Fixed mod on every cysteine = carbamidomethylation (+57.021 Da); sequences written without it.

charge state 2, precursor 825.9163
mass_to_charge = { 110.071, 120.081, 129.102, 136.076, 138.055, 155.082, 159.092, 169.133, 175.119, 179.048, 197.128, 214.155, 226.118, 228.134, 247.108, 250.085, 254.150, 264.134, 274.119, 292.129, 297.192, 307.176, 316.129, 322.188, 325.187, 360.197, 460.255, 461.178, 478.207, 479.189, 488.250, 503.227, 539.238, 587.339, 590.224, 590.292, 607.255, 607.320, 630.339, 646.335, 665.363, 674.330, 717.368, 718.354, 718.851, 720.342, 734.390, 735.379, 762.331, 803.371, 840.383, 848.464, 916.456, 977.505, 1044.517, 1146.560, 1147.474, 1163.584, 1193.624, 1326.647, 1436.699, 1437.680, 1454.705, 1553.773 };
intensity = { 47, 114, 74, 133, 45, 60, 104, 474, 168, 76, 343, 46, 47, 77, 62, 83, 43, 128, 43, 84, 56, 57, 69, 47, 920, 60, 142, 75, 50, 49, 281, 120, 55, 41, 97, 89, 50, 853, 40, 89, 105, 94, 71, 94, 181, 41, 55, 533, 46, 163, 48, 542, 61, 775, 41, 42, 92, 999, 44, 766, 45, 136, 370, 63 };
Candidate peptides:
1) PVQYWEIQPSTFR (99%)
Formula: C78H111N19O21 | Calculated monoisotopic mass: 1649.8202 Da | Cleavages seen: 10 of 12 | Species: Homo sapiens | Neutral mass: 1649.818 Da | Cleavage: one end was not made by the enzyme
Fragment ions: 175.12 [y1], 322.19 [y2], 607.32 [y5], 735.38 [y6], 848.46 [y7], 977.51 [y8], 1163.58 [y9], 1326.65 [y10], 1454.71 [y11], 1553.77 [y12], 197.13 [b2], 325.19 [b3], 488.25 [b4], 674.33 [b5], 803.37 [b6], 916.46 [b7], 1044.52 [b8], 590.29 [y5-NH3], 717.37 [y6-H2O], 718.35 [y6-NH3], 1146.56 [y9-NH3], 1436.70 [y11-H2O], 1437.68 [y11-NH3], 718.85 [y11-H2O++], 307.18 [b3-H2O], 169.13 [a2], 297.19 [a3], 460.26 [a4], 646.34 [a5], 226.12 [internal QP], 228.13 [internal VQ], 264.13 [internal QY-CO], 292.13 [internal QY], 316.13 [internal WE], 461.18 [internal YWE-H2O], 478.21 [internal QYW], 479.19 [internal YWE], 607.26 [internal QYWE], 120.08 [imm. F], 136.08 [imm. Y], 159.09 [imm. W]

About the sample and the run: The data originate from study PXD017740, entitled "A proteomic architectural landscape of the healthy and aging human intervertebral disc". The material is from Homo sapiens. Sample details: material: intervertebral disc; extract: 4M guanidine hydrochloride extract, tryptic peptides; fraction: high pH reversed-phase fraction 2. The peptides result from digestion with trypsin. Acquired on Orbitrap Fusion Lumos with HCD.